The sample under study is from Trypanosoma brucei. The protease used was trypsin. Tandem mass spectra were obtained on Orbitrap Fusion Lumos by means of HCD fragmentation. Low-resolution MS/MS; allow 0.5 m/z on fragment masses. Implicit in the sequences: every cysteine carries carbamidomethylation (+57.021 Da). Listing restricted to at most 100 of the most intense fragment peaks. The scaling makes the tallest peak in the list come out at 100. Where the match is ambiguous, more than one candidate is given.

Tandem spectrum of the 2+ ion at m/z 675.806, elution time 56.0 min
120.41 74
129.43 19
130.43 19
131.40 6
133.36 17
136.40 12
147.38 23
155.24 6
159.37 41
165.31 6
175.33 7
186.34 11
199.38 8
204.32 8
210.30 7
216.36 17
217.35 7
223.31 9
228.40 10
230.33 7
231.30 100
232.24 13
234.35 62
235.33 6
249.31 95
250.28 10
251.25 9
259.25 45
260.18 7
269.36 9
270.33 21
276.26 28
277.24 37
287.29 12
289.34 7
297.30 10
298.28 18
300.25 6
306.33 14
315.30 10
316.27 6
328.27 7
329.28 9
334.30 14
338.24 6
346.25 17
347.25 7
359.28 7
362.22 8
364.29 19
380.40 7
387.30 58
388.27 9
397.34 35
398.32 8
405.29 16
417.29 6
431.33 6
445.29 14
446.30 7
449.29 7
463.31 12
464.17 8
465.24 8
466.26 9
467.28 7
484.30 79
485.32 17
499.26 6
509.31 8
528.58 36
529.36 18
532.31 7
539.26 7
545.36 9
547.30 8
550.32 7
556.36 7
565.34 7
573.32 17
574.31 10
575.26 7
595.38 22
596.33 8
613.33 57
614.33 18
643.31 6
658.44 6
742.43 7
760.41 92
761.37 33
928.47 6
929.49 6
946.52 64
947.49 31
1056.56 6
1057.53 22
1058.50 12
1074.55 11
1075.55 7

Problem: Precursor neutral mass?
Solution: Applying (m/z − 1.00728) × 2 yields 1349.597 Da.

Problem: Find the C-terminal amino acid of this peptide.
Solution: K (lysine).

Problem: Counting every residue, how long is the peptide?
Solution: The peptide is 10 residues long.

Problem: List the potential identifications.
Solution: EFQWFESYSK [99%]

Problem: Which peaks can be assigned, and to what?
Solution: 159.37: immonium W; 234.35: y2; 249.31: a2; 259.25: b2-H2O; 277.24: b2; 387.30: b3-H2O; 397.34: y3; 398.32: y3 M+1; 405.29: b3; 484.30: y4; 485.32: y4 M+1; 573.32: b4-H2O; 595.38: y5-H2O; 613.33: y5; 614.33: y5 M+1; 742.43: y6-H2O; 760.41: y6; 761.37: y6 M+1; 928.47: y7-H2O; 946.52: y7; 947.49: y7 M+1; 1056.56: y8-H2O; 1057.53: y8-NH3; 1058.50: y8-NH3 M+1; 1074.55: y8; 1075.55: y8 M+1

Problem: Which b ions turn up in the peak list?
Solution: b2 and b3.

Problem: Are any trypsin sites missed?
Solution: Missed cleavages: none.

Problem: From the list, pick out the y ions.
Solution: y2, y3, y4, y5, y6, y7 and y8.

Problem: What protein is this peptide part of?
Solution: Electon transport protein SCO1/SCO2, putative (Tb09.160.1140, Q38FS2), residues 260 to 269.